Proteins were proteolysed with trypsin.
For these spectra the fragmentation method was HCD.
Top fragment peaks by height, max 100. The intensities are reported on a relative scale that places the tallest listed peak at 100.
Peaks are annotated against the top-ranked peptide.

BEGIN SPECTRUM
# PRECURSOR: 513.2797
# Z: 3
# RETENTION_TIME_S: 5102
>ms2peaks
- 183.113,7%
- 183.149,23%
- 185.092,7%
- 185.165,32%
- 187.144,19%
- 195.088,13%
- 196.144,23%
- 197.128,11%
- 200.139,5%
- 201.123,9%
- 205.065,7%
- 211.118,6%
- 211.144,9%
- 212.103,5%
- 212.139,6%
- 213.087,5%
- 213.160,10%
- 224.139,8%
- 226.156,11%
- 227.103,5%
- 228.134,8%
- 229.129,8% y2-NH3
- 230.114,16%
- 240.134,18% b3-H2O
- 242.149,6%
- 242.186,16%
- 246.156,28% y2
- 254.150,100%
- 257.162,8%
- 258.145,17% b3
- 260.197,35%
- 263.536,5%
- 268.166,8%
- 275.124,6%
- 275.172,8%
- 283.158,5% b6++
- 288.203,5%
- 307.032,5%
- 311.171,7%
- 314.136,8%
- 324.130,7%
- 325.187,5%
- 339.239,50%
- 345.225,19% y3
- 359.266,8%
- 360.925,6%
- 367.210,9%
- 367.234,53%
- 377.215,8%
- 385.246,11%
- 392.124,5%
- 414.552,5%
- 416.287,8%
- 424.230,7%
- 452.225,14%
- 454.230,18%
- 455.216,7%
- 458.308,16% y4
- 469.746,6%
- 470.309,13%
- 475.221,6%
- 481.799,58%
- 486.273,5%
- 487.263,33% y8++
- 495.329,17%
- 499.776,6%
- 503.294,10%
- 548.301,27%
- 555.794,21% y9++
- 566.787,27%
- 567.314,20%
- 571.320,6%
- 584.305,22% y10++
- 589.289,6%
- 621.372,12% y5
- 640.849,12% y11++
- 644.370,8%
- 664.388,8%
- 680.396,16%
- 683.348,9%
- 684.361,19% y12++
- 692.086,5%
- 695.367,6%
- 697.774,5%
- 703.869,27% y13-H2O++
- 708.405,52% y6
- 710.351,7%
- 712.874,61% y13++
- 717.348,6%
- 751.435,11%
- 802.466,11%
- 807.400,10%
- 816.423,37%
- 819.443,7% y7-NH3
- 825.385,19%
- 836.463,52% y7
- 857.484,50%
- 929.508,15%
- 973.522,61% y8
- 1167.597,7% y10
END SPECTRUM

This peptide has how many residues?
Its length is 14 residues.

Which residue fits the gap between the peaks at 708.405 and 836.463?
For a gap of 128.058, the match is glutamine (Q), with residue mass 128.059.

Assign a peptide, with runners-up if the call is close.
LGSIGHHQSYIVAR
Estimated probability: 99%

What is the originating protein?
Sulfide-quinone reductase, putative (CT0876, Q8KE17), residues 322 to 335.